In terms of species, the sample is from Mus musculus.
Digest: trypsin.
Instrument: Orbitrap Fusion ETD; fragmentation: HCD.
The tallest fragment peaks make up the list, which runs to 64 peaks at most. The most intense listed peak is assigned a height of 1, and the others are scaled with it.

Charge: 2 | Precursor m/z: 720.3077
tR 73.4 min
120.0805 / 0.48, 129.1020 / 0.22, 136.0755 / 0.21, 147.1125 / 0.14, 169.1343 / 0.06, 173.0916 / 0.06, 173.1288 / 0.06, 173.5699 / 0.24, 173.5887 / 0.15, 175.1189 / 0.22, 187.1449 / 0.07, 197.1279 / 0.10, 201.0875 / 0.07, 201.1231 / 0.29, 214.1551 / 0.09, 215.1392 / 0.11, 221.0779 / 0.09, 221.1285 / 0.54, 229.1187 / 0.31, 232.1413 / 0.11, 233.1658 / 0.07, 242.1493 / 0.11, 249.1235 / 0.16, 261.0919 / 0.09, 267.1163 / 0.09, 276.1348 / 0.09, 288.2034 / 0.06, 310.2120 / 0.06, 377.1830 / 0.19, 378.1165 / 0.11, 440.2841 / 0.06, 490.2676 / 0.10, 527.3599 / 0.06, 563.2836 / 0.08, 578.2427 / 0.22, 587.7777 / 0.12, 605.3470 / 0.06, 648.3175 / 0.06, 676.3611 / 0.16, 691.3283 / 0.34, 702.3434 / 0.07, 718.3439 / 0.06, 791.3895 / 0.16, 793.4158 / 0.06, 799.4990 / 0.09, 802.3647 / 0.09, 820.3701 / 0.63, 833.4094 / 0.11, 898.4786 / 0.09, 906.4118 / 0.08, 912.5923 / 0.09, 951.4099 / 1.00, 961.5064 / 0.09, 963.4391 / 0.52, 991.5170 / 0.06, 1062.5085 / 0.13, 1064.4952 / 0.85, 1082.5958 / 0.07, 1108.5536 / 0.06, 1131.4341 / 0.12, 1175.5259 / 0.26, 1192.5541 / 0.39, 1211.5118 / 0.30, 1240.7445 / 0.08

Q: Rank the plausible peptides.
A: VEC[+45.9877]VGDDIAWMR, probability 0.99

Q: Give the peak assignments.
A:
963.4391,y8+
229.1187,b2+
1211.5118,y10+
201.1231,a2+
175.1189,y1+
791.3895,y6+
676.3611,y5+
1062.5085,y9+
378.1165,b3+
906.4118,y7+
563.2836,y4+

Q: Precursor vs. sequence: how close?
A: The error is -2.4 ppm, given a calculated m/z of 720.3094.

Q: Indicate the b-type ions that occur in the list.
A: b2 and b3.